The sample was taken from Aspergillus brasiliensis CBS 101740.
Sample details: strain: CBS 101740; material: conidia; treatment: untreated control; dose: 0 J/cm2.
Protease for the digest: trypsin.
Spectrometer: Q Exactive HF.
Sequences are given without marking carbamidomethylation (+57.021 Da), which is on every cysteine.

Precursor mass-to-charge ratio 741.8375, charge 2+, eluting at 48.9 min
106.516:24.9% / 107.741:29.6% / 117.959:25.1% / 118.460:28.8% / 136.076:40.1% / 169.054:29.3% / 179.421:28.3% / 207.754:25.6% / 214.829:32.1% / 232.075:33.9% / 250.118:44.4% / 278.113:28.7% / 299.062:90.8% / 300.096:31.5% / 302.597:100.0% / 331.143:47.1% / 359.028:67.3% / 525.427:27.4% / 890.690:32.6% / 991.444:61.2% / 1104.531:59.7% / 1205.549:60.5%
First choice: NYTLDDLQDETR, probability 0.90
Precursor error: -2.0 ppm; Share of listed intensity explained: 31%; Bond coverage: 3 of 11; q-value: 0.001; From protein: Oxidoreductase molybdopterin-binding domain-containing protein (ASPBRDRAFT_173972, A0A1L9UNY7); Protein's organism: Aspergillus brasiliensis; Neutral mass: 1481.660 Da; Order not shown by the fragments: N1-Y2, D5-R12
Peaks accounted for:
y8	991.444
y9	1104.531
y10	1205.549
b2	278.113
a2	250.118
immonium Y	136.076